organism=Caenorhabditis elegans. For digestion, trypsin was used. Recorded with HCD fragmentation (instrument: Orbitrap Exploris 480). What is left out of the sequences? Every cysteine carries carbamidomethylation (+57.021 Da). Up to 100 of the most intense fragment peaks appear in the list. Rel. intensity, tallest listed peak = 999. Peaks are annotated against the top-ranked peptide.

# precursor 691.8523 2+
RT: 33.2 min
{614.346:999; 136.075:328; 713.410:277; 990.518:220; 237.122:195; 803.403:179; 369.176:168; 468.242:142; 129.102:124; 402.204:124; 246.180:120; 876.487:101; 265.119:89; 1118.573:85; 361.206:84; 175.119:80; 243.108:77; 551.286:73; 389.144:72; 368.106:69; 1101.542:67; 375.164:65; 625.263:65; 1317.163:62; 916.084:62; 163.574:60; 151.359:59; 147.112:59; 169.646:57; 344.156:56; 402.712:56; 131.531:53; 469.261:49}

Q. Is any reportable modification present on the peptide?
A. No.

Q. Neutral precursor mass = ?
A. It comes to 1381.690 Da, via (m/z − 1.00728) × 2.

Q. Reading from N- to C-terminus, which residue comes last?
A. Lysine (K).

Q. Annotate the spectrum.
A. y1 +K = 147.112, y2 +V = 246.180, y3 +D = 361.206, y6 +PGV = 614.346, y7 +V = 713.410, y8 +Y = 876.487, y9 +N = 990.518, y10 +Q = 1118.573, b2 +YT = 265.119, y1-H2O = 129.102, y10-NH3 = 1101.542, y10-NH3++ = 551.286, b3-H2O = 375.164, a2 = 237.122, QN internal = 243.108, TQN internal = 344.156, PGVD internal = 369.176, PGVDV internal = 468.242, imm(Y) = 136.075

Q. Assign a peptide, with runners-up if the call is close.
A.
1. YTQNYVPGVDVK (prob. 99%)